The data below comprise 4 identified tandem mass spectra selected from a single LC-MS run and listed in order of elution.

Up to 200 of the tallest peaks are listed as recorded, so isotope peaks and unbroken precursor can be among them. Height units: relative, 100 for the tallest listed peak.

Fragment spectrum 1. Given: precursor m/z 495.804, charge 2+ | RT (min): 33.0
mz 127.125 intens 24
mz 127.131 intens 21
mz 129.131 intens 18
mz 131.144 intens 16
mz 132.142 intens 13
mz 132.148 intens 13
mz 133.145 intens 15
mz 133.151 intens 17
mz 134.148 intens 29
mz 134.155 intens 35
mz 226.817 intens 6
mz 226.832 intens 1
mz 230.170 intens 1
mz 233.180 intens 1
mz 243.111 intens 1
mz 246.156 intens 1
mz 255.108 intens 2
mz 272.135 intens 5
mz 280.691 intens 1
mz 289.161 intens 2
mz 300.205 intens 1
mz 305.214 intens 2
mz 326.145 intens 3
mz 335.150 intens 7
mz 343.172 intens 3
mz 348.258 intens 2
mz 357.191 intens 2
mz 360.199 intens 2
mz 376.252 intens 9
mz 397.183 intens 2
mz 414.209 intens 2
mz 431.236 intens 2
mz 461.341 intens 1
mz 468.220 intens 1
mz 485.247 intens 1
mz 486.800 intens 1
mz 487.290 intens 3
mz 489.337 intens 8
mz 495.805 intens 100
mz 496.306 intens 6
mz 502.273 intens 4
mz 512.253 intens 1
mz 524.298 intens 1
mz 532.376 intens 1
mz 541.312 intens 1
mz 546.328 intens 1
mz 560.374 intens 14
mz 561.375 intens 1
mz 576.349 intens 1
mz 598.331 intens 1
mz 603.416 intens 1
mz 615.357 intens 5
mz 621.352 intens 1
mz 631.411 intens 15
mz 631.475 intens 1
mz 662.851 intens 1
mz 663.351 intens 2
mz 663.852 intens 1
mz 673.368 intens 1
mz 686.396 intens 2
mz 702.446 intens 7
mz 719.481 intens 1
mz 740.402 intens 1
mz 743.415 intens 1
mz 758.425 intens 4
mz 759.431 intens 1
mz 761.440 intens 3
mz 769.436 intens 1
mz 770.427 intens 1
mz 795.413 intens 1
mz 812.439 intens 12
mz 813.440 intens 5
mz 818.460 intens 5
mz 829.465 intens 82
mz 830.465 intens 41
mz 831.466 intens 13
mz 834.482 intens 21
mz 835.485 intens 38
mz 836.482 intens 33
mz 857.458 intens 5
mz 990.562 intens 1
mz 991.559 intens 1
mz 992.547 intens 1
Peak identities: y2 = 289.161 | y3 = 360.199 | y4 = 431.236 | y5 = 502.273 | y6 = 615.357 | b1 = 376.252 | b2 = 489.337 | b3 = 560.374 | b4 = 631.411 | b5 = 702.446 | y2-NH3 = 272.135 | y3-NH3 = 343.172 | y4-NH3 = 414.209 | y5-NH3 = 485.247 | y6-NH3 = 598.331 | a1 = 348.258 | a2 = 461.341 | a3 = 532.376 | a4 = 603.416 | p-H2O++ = 486.800 | p-NH3++ = 487.290 | p++ = 495.805 | whole tag = 305.214 | reporter = 127.125 | reporter = 127.131 | reporter = 129.131 | reporter = 131.144 | reporter = 132.142 | reporter = 132.148 | reporter = 133.145 | reporter = 133.151 | reporter = 134.148 | reporter = 134.155 | p++ 13C = 496.306 | b3 13C = 561.375
Peptide matches:
  [+304.2071]-AIAAANR [very strong, 99%]

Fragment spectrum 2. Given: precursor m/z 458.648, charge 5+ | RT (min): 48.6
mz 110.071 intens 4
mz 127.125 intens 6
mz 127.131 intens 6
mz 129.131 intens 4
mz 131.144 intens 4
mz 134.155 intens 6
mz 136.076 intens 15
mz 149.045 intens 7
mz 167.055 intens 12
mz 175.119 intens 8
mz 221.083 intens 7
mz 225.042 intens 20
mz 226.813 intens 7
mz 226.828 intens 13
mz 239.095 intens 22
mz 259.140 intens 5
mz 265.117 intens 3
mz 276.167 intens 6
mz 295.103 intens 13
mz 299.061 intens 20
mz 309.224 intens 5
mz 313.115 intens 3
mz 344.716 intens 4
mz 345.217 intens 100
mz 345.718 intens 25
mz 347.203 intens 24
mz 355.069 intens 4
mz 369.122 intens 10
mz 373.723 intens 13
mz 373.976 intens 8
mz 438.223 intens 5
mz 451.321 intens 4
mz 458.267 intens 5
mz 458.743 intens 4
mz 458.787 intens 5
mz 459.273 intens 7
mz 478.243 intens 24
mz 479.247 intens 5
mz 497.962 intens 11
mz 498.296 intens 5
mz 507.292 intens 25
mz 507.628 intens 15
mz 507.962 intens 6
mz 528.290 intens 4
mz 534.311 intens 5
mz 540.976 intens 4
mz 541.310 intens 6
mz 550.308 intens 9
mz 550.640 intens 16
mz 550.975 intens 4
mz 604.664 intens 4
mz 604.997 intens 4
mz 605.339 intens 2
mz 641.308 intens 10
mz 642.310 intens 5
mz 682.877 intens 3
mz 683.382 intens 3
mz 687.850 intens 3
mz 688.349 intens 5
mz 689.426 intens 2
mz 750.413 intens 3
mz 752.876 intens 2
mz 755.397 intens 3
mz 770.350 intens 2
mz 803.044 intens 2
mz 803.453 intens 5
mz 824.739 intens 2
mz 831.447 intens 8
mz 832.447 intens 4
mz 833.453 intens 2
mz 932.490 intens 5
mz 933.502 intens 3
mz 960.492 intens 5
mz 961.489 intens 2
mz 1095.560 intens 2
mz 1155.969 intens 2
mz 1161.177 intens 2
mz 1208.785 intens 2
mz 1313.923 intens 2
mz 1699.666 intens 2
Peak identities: y1 = 175.119 | y2 = 276.167 | y3 = 347.203 | y4 = 478.243 | y5 = 641.308 | y6 = 770.350 | y11++ = 687.850 | b3 = 689.426 | b3++ = 345.217 | b10+++ = 507.292 | b11+++ = 550.308 | b12+++ = 604.664 | y2-NH3 = 259.140 | imm(H) = 110.071 | imm(Y) = 136.076 | reporter = 127.125 | reporter = 127.131 | reporter = 129.131 | reporter = 131.144 | reporter = 134.155 | b3++ 13C = 345.718 | y4 13C = 479.247 | b10+++ 13C = 507.628 | b10+++ 13C2 = 507.962 | b11+++ 13C = 550.640 | b11+++ 13C2 = 550.975 | b12+++ 13C = 604.997 | y5 13C = 642.310
Peptide matches:
  [+304.2071]-RIDPETIRPHEYMATR [very strong, 99%]

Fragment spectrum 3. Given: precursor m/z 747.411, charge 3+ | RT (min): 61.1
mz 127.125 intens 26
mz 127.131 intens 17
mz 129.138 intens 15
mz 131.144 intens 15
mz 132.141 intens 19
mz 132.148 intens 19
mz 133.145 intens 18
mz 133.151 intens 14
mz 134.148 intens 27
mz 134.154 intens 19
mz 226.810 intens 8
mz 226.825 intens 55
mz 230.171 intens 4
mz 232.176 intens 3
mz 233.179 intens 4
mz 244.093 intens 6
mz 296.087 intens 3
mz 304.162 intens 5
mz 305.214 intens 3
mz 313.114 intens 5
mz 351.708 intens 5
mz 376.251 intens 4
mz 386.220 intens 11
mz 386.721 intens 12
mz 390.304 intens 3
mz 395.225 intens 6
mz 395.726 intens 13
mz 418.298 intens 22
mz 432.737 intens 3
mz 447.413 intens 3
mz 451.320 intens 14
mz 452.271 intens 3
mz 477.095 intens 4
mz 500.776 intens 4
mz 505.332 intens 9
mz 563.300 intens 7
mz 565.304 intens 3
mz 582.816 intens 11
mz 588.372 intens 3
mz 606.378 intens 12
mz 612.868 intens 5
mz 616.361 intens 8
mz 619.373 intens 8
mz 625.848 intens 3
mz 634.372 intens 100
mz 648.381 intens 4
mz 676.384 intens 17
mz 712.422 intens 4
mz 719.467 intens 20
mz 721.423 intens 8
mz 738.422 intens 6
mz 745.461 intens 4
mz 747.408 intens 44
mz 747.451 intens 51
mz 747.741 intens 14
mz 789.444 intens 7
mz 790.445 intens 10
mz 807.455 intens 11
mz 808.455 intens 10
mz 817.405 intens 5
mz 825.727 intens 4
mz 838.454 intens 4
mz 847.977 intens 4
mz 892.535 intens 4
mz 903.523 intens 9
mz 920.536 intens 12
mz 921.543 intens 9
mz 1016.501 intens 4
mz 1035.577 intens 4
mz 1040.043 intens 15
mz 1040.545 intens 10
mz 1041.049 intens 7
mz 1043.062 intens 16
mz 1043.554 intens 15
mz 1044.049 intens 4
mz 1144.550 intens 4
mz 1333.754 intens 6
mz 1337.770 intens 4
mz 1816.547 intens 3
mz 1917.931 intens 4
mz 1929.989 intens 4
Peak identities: y2 = 304.162 | y7 = 817.405 | y9 = 1016.501 | y10 = 1144.550 | y12++ = 838.454 | b2 = 565.304 | b5++ = 612.868 | b6++ = 648.381 | b7++ = 712.422 | b10++ = 847.977 | p+++ = 747.408 | whole tag = 305.214 | reporter = 127.125 | reporter = 127.131 | reporter = 129.138 | reporter = 131.144 | reporter = 132.141 | reporter = 132.148 | reporter = 133.145 | reporter = 133.151 | reporter = 134.148 | reporter = 134.154 | p+++ 13C = 747.741
Peptide matches:
  [+304.2071]-MEK[+304.2071]VQAQAAELEER [strong, 90%]

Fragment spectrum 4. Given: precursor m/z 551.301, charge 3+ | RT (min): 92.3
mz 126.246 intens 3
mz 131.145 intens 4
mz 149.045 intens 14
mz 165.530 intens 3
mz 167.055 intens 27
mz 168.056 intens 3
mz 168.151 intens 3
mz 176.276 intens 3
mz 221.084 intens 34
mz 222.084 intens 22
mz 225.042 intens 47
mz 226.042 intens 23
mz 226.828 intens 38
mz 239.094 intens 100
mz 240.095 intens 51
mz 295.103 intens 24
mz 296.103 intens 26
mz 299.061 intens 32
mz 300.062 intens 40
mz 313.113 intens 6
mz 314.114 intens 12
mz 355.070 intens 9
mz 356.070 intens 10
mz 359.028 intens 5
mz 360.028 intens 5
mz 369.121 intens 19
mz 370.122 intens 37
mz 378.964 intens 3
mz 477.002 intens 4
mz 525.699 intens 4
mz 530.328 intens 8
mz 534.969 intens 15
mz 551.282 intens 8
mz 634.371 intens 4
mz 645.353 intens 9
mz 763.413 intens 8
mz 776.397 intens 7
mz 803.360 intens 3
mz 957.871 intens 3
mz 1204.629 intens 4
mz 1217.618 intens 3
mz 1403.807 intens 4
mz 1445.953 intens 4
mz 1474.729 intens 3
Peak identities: y4 = 530.328 | y5 = 645.353 | y6 = 776.397 | b3 = 634.371 | b4 = 763.413 | reporter = 131.145
Peptide matches:
  [+304.2071]-LSEEIMDLLER [strong, 90%]

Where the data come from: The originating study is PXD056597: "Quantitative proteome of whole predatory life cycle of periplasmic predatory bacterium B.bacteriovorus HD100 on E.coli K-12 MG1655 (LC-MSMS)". Source organism: Bdellovibrio bacteriovorus HD100. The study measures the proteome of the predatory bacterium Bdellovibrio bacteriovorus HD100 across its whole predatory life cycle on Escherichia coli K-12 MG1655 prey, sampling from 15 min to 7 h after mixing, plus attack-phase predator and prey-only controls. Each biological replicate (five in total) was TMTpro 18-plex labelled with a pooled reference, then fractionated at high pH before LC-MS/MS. Recorded for this sample: strain: HD100 and K-12 MG1655; material: cell pellet; genotype: wild type; medium: Ca/HEPES buffer. The digestion used trypsin. Instrument used: Orbitrap Fusion Lumos.